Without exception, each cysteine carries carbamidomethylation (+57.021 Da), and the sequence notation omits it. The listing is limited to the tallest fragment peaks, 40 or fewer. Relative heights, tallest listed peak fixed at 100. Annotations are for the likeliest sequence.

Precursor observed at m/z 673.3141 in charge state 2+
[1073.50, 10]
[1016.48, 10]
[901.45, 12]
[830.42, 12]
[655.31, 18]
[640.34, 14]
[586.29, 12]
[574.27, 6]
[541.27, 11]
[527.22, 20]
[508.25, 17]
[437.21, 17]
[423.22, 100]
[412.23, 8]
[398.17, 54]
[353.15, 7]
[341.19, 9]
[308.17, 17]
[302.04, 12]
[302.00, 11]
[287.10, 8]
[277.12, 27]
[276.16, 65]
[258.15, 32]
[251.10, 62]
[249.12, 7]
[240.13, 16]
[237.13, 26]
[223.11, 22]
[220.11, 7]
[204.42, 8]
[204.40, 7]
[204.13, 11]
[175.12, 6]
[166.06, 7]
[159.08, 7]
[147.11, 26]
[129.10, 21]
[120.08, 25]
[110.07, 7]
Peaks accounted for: 147.11 (y(1)) | 129.10 (y(1)-H2O) | 640.34 (y(6)) | 830.42 (y(7)) | 901.45 (y(8)) | 541.27 (y(5)) | 204.13 (y(2)) | 1016.48 (y(9)) | 1073.50 (y(10)) | 341.19 (y(3)) | 412.23 (y(4)) | 110.07 (imm H) | 159.08 (b(2))
Putative IDs:
#1 ASNGDAW(kyn)VEAHGK, 90%
PTMs: oxidation to kynurenine on W7
Formula: C56H84N18O21
Calculated monoisotopic mass: 1344.6058 Da
Error: +5.8 ppm
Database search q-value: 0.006
Taxon: Homo sapiens

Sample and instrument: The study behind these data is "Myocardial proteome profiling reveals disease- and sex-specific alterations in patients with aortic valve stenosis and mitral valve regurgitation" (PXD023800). The specimen is from Homo sapiens. Experimental condition: run type: pooled QC; method: Q Exactive HF-X, label-free data-dependent acquisition, unfractionated. The digestion used trypsin. The data were collected using HCD fragmentation.